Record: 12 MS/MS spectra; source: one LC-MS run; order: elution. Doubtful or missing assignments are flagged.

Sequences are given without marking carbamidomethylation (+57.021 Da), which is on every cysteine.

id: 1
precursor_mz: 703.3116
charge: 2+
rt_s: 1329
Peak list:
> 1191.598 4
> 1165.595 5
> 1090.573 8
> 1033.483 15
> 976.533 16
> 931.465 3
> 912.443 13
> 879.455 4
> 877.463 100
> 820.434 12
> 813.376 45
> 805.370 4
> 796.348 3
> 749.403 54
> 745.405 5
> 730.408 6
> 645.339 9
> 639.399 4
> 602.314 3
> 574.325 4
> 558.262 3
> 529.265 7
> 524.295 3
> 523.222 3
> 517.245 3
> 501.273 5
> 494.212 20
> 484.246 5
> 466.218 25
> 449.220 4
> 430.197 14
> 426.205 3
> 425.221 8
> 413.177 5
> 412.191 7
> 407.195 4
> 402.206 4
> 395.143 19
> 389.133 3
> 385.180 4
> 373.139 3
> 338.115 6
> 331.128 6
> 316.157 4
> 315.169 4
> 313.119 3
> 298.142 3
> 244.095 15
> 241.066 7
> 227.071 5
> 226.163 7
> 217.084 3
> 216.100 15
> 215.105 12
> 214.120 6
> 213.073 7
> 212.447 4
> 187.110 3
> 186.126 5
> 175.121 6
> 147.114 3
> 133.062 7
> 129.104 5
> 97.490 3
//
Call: DQEPMCPVGMNK [0.75]
Assigned peaks: 147.114 [y1]; 449.220 [y4]; 645.339 [y6]; 805.370 [y7]; 1033.483 [y9]; 517.245 [y9(2+)]; 244.095 [b2]; 373.139 [b3]; 129.104 [y1-H2O]; 227.071 [b2-NH3]; 216.100 [a2]

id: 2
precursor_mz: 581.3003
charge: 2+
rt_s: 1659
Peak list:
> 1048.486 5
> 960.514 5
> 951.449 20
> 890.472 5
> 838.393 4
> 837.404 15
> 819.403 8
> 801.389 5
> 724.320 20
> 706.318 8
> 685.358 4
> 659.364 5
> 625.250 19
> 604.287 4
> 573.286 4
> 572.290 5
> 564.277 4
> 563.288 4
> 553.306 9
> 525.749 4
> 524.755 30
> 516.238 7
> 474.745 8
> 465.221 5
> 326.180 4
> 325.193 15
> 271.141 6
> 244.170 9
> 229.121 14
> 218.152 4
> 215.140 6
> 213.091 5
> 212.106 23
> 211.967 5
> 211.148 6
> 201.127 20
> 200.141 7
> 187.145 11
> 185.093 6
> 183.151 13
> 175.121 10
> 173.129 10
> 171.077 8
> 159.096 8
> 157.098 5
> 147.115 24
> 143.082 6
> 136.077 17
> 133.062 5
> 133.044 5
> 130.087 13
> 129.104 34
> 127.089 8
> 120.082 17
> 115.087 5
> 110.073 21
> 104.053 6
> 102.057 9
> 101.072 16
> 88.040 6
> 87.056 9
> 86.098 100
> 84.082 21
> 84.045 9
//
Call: LPNLVCCSAK [0.99]
PTMs: only the fixed ones
Species: Homo sapiens
Termini: one end was not made by the enzyme
Assigned peaks: 147.115 [y1]; 218.152 [y2]; 465.221 [y4]; 625.250 [y5]; 724.320 [y6]; 837.404 [y7]; 951.449 [y8]; 524.755 [y9(2+)]; 211.148 [b2]; 325.193 [b3]; 129.104 [y1-H2O]; 130.087 [y1-NH3]; 200.141 [y2-H2O]; 201.127 [y2-NH3]; 706.318 [y6-H2O]; 819.403 [y7-H2O]; 516.238 [y9-NH3(2+)]; 183.151 [a2]; 572.290 [precursor-H2O(2+)]; 212.106 [PN internal]; 84.082 [imm K-NH3]; 86.098 [imm L/I]; 87.056 [imm N]; 133.044 [imm C(cam)]

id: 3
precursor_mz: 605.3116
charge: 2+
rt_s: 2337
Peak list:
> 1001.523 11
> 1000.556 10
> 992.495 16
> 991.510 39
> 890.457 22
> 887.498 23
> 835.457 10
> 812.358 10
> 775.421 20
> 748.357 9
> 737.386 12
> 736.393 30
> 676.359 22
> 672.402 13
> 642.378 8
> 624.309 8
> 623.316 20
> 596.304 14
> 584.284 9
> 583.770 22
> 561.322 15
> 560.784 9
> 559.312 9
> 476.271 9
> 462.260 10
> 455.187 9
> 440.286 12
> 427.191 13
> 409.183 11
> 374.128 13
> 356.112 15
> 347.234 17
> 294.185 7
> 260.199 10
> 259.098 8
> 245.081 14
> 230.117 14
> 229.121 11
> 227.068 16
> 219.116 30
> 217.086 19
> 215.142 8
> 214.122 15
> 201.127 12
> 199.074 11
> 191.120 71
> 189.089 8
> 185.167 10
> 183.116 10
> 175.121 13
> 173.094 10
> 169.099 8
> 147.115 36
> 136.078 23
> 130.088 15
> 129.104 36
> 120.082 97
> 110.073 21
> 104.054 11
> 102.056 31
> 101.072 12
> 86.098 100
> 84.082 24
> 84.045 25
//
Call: AFTDVDVDSIK [0.99]
PTMs: none
Species: Homo sapiens
Termini: one end was not made by the enzyme
Assigned peaks: 147.115 [y1]; 260.199 [y2]; 347.234 [y3]; 462.260 [y4]; 561.322 [y5]; 676.359 [y6]; 775.421 [y7]; 890.457 [y8]; 991.510 [y9]; 219.116 [b2]; 748.357 [b7]; 129.104 [y1-H2O]; 130.088 [y1-NH3]; 560.784 [y10-H2O(2+)]; 191.120 [a2]; 596.304 [precursor-H2O(2+)]; 183.116 [SI-H2O internal]; 189.089 [TD-CO internal]; 199.074 [TD-H2O internal]; 201.127 [SI internal]; 217.086 [TD internal]; 84.082 [imm K-NH3]; 86.098 [imm L/I]; 120.082 [imm F]

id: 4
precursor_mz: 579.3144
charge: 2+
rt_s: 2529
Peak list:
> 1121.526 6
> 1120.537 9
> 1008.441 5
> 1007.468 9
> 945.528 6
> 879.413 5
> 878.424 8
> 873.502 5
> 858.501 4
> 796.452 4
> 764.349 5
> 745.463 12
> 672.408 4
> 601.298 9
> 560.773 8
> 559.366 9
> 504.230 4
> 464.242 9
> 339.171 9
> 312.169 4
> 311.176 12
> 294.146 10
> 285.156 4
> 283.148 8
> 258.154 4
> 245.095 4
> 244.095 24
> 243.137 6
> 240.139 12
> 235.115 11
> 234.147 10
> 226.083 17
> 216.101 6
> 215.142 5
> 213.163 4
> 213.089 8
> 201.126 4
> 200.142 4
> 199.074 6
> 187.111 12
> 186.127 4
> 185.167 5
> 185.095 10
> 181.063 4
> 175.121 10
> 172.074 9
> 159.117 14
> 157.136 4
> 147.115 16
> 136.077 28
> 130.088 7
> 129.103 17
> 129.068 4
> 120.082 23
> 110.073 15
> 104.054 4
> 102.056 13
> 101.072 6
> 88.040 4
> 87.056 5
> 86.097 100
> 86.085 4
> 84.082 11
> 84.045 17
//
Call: DPSGEIVELAK [0.40]
Assigned peaks: 147.115 [y1]; 858.501 [y8]; 945.528 [y9]; 213.089 [b2]; 129.103 [y1-H2O]; 130.088 [y1-NH3]; 201.126 [y2-NH3]; 88.040 [a1]; 185.095 [a2]; 84.045 [imm E-H2O]; 84.082 [imm K-NH3]; 86.097 [imm L/I]; 102.056 [imm E]

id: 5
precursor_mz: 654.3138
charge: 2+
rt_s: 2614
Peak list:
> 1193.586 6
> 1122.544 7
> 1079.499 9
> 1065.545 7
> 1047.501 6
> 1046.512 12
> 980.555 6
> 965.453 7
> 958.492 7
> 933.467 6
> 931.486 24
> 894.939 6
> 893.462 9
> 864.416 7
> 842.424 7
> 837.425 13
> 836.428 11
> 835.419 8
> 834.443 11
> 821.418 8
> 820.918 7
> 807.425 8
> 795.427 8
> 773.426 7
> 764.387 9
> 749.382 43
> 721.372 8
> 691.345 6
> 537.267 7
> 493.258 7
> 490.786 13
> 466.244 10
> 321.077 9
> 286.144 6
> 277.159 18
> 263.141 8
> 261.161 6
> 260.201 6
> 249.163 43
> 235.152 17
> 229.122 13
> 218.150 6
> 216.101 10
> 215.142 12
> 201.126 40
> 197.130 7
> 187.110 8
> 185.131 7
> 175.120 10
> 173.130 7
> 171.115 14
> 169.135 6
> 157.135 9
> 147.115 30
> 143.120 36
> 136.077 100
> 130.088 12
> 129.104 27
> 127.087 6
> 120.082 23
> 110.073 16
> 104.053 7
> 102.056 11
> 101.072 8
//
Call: DINTDPWAGYR [0.90]
PTMs: none
Species: Homo sapiens
Termini: one end was not made by the enzyme
Assigned peaks: 175.120 [y1]; 466.244 [y4]; 749.382 [y6]; 864.416 [y7]; 965.453 [y8]; 1079.499 [y9]; 229.122 [b2]; 201.126 [a2]; 136.077 [imm Y]

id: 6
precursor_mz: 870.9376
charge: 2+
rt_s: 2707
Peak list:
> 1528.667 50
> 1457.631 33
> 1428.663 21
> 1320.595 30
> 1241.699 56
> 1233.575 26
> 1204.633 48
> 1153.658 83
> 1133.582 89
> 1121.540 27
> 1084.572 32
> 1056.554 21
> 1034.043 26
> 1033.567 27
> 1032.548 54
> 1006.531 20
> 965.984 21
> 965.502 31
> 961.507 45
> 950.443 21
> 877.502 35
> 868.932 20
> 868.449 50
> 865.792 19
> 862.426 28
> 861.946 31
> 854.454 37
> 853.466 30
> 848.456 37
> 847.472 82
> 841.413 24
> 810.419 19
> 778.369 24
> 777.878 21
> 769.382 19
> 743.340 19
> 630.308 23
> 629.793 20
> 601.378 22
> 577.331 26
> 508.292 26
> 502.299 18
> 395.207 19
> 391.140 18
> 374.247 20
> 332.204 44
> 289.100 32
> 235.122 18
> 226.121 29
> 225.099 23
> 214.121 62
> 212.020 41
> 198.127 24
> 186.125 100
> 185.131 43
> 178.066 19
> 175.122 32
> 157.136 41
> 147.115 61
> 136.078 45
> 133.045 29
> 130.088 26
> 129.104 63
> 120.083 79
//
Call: FTCQATANPEILGYR [0.99]
PTMs: only the fixed ones
Species: Homo sapiens
Termini: one end was not made by the enzyme
Assigned peaks: 175.122 [y1]; 395.207 [y3]; 508.292 [y4]; 847.472 [y7]; 961.507 [y8]; 1032.548 [y9]; 1133.582 [y10]; 1204.633 [y11]; 1233.575 [b11]; 391.140 [b3-H2O]; 862.426 [precursor-NH3(2+)]; 120.083 [imm F]; 133.045 [imm C(cam)]; 136.078 [imm Y]

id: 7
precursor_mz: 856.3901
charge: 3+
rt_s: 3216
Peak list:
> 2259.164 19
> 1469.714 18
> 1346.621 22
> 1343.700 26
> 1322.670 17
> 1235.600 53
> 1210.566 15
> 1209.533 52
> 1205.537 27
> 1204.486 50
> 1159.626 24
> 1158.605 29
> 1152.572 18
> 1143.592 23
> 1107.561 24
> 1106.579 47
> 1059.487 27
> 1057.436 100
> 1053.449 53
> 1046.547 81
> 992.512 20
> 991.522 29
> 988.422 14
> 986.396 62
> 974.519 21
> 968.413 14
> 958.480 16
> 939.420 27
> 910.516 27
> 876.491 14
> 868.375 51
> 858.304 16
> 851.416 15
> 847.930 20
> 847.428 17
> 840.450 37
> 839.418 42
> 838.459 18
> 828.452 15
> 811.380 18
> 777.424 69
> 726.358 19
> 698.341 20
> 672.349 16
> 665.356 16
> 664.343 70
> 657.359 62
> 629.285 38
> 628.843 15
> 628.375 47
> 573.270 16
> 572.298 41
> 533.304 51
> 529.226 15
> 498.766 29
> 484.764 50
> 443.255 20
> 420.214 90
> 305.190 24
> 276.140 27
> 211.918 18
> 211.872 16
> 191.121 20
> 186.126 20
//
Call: AEVCHTCGAAFQEDDVIMLN(deam)GTK [0.90]
PTMs: deamidation on N20
Species: Homo sapiens
Assigned peaks: 305.190 [y3]; 420.214 [y4]; 533.304 [y5]; 664.343 [y6]; 777.424 [y7]; 876.491 [y8]; 991.522 [y9]; 1235.600 [y11]; 986.396 [b9]; 1057.436 [b10]; 529.226 [b10(2+)]; 1204.486 [b11]; 1346.621 [y12-NH3]

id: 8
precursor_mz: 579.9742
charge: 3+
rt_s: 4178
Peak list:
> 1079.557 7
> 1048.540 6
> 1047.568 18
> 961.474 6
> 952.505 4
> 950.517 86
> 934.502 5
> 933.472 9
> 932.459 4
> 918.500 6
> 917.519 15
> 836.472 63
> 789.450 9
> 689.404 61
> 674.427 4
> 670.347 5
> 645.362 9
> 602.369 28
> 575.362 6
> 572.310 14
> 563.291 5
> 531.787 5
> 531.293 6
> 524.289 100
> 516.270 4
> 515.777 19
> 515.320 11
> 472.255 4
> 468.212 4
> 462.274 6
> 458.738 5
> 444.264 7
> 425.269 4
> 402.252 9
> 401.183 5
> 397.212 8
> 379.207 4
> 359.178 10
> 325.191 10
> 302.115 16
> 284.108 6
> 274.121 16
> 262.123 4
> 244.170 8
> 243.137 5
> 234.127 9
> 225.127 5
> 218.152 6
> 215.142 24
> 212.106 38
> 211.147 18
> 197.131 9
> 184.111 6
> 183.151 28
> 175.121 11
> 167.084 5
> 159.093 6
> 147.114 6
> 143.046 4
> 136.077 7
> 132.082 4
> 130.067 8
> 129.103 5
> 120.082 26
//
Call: DWFPLQGGQGQVHLR [0.35]
Assigned peaks: 175.121 [y1]; 425.269 [y3]; 1079.557 [y10]; 645.362 [y12(2+)]; 302.115 [b2]; 934.502 [y9-NH3]; 531.787 [y10-NH3(2+)]; 284.108 [b2-H2O]; 274.121 [a2]; 120.082 [imm F]; 159.093 [imm W]

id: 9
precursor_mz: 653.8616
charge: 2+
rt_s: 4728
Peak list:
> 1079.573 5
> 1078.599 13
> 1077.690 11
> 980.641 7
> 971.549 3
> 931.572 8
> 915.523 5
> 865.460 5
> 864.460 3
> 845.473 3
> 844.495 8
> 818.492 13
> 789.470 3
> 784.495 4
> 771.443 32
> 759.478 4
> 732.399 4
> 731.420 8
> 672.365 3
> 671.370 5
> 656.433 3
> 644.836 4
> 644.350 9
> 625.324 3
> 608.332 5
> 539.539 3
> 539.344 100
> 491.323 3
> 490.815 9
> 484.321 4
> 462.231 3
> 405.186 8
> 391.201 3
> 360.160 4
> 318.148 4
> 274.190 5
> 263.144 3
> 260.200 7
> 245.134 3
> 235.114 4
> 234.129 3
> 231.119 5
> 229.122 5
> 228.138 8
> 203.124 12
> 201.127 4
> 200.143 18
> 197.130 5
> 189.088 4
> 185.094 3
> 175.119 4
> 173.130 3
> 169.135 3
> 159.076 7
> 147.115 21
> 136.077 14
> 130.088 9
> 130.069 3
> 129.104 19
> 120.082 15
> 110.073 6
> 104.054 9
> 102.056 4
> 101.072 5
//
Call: TSFSIPVVSDVR [0.70]
Assigned peaks: 175.119 [y1]; 274.190 [y2]; 771.443 [y7]; 971.549 [y9]; 189.088 [b2]; 732.399 [b7]; 318.148 [b3-H2O]; 120.082 [imm F]

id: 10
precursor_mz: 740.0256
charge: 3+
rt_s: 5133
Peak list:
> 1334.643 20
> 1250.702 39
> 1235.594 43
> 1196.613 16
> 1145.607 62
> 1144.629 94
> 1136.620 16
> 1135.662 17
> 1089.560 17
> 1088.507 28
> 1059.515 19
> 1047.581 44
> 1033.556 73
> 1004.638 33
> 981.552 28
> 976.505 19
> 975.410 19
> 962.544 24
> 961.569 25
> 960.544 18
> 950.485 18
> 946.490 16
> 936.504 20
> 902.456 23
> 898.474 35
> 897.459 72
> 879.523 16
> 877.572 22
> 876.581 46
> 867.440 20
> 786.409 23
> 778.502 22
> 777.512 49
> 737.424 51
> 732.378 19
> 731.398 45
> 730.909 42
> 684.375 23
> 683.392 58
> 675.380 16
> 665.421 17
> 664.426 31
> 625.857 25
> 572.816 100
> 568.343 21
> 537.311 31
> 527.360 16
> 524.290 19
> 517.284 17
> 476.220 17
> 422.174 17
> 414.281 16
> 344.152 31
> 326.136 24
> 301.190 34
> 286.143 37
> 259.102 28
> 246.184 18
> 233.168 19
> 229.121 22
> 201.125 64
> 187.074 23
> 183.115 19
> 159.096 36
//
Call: SGNYVACGGLDNICSIYNLK [0.80]
Assigned peaks: 537.311 [y4]; 737.424 [y6]; 897.459 [y7]; 259.102 [b3]; 422.174 [b4]

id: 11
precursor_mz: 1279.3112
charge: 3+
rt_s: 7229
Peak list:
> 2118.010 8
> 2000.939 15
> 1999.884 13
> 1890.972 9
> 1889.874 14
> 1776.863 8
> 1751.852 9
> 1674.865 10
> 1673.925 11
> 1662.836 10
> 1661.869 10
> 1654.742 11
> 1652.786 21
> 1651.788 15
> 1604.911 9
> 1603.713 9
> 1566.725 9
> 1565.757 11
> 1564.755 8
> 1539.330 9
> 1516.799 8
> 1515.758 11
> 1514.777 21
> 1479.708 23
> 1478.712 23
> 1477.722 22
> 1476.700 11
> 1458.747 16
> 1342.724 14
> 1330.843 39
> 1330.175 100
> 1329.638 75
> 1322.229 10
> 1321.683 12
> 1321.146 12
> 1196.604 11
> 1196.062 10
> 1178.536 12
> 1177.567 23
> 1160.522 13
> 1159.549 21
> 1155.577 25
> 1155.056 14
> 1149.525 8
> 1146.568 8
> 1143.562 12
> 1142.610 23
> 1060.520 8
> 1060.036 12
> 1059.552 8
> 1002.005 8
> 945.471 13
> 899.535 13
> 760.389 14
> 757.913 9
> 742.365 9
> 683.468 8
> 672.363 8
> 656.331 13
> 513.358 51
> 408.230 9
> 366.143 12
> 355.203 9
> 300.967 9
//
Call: LGTTAGQMCSGLPGLSSVDINN(deam)FGDSINESEGIPLKR [0.50]; or LGTTAGQMCSGLPGLSSVDIN(deam)NFGDSINESEGIPLKR [0.20]
Assigned peaks, taking the likeliest candidate: 513.358 [y4]; 683.468 [y6]; 899.535 [y8]; 1142.610 [y10]; 1342.724 [y12]; 1514.777 [y14]; 757.913 [y14(2+)]; 1661.869 [y15]; 1776.863 [y16]; 1890.972 [y17]; 1060.036 [y19(2+)]; 1196.604 [y22(2+)]; 1330.175 [y25(2+)]; 1458.747 [y28(2+)]; 1177.567 [b12]; 1321.146 [y25-H2O(2+)]; 1321.683 [y25-NH3(2+)]; 355.203 [b4-H2O]; 742.365 [b8-H2O]; 1159.549 [b12-H2O]; 1160.522 [b12-NH3]

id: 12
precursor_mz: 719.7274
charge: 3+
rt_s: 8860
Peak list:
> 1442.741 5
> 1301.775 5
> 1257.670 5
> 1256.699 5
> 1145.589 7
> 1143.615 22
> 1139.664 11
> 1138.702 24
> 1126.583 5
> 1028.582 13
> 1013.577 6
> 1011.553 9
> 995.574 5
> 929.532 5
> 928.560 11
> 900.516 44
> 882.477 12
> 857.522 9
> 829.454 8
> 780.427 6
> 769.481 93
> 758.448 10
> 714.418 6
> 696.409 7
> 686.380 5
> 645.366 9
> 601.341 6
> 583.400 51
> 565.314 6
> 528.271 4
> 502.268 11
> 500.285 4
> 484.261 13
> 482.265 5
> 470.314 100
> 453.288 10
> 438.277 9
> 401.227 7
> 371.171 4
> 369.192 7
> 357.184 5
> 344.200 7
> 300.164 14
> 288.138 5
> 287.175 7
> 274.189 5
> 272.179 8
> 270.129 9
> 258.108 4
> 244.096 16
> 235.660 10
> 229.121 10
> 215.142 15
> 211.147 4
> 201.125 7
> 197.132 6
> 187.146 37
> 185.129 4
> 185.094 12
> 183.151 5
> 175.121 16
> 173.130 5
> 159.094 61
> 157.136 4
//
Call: TLWTVLDAIDQMWLPVVR picked at isotope +1 [0.90]
PTMs: none
Assigned peaks: 175.121 [y1]; 274.189 [y2]; 470.314 [y4]; 235.660 [y4(2+)]; 583.400 [y5]; 769.481 [y6]; 900.516 [y7]; 1028.582 [y8]; 1143.615 [y9]; 1256.699 [y10]; 1442.741 [y12]; 215.142 [b2]; 401.227 [b3]; 502.268 [b4]; 601.341 [b5]; 714.418 [b6]; 829.454 [b7]; 1013.577 [b9]; 453.288 [y4-NH3]; 1011.553 [y8-NH3]; 1126.583 [y9-NH3]; 197.132 [b2-H2O]; 484.261 [b4-H2O]; 696.409 [b6-H2O]; 882.477 [b8-H2O]; 995.574 [b9-H2O]; 187.146 [a2]; 157.136 [AI-CO internal]; 173.130 [TV-CO internal]; 183.151 [LP-CO internal]; 185.129 [AI internal]; 201.125 [TV internal]; 211.147 [LP internal]; 229.121 [LD internal]; 244.096 [DQ internal]; 270.129 [WT-H2O internal]; 288.138 [WT internal]; 528.271 [MWLP internal]; 159.094 [imm W]

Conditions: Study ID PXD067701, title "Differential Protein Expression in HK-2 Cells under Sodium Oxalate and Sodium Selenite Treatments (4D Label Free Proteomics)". Species: Homo sapiens. Digestion protease: trypsin. Instrument: Q Exactive (fragmentation by HCD).